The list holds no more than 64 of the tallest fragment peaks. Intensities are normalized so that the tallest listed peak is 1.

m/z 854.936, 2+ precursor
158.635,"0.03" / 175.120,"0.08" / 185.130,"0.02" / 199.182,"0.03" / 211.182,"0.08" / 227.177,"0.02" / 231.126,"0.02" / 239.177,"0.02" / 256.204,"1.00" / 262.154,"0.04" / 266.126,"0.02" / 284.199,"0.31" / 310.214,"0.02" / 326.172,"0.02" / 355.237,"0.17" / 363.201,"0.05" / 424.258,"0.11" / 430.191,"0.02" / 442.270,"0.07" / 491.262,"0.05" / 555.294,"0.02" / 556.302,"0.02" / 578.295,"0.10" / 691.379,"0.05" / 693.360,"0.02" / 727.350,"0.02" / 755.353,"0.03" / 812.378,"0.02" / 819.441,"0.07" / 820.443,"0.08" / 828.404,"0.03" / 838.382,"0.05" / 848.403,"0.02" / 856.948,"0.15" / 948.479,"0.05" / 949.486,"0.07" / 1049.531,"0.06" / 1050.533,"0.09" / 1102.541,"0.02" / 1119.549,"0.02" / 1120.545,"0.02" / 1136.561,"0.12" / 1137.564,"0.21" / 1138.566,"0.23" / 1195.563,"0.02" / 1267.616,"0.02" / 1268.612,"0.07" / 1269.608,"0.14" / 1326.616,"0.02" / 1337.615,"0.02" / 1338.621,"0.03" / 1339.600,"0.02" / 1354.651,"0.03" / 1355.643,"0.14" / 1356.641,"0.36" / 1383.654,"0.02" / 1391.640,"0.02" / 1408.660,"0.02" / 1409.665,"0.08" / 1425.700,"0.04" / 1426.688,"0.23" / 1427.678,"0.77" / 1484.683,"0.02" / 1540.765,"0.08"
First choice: (+57.02)-LIASMSTEQLSQTSR
P(correct): 70%
Runners-up: none in contention
Observed mass: 1707.857 Da
Marked peaks:
158.635,"0.03" "?" / 175.120,"0.08" "y1" / 185.130,"0.02" "int. IA" / 199.182,"0.03" "?" / 211.182,"0.08" "?" / 227.177,"0.02" "?" / 231.126,"0.02" "?" / 239.177,"0.02" "?" / 256.204,"1.00" "a2" / 262.154,"0.04" "y2" / 266.126,"0.02" "?" / 284.199,"0.31" "b2" / 310.214,"0.02" "?" / 326.172,"0.02" "?" / 355.237,"0.17" "b3" / 363.201,"0.05" "y3" / 424.258,"0.11" "b4-H2O" / 430.191,"0.02" "?" / 442.270,"0.07" "b4" / 491.262,"0.05" "y4" / 555.294,"0.02" "b5-H2O" / 556.302,"0.02" "?" / 578.295,"0.10" "y5" / 691.379,"0.05" "y6" / 693.360,"0.02" "?" / 727.350,"0.02" "?" / 755.353,"0.03" "?" / 812.378,"0.02" "?" / 819.441,"0.07" "y7" / 820.443,"0.08" "?" / 828.404,"0.03" "?" / 838.382,"0.05" "?" / 848.403,"0.02" "?" / 856.948,"0.15" "?" / 948.479,"0.05" "y8" / 949.486,"0.07" "?" / 1049.531,"0.06" "y9" / 1050.533,"0.09" "?" / 1102.541,"0.02" "?" / 1119.549,"0.02" "?" / 1120.545,"0.02" "?" / 1136.561,"0.12" "y10" / 1137.564,"0.21" "?" / 1138.566,"0.23" "?" / 1195.563,"0.02" "?" / 1267.616,"0.02" "y11" / 1268.612,"0.07" "?" / 1269.608,"0.14" "?" / 1326.616,"0.02" "?" / 1337.615,"0.02" "y12-NH3" / 1338.621,"0.03" "?" / 1339.600,"0.02" "?" / 1354.651,"0.03" "y12" / 1355.643,"0.14" "?" / 1356.641,"0.36" "?" / 1383.654,"0.02" "?" / 1391.640,"0.02" "?" / 1408.660,"0.02" "y13-NH3" / 1409.665,"0.08" "?" / 1425.700,"0.04" "?" / 1426.688,"0.23" "?" / 1427.678,"0.77" "?" / 1484.683,"0.02" "?" / 1540.765,"0.08" "?"

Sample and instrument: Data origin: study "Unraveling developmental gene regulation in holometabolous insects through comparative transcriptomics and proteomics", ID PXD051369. Sample species: Bombyx mori. The sample: material: whole animal; time: egg, freshly laid (white); stage: egg. Digest: trypsin. The fragmentation method was HCD, and the measurements were made on Orbitrap Exploris 480.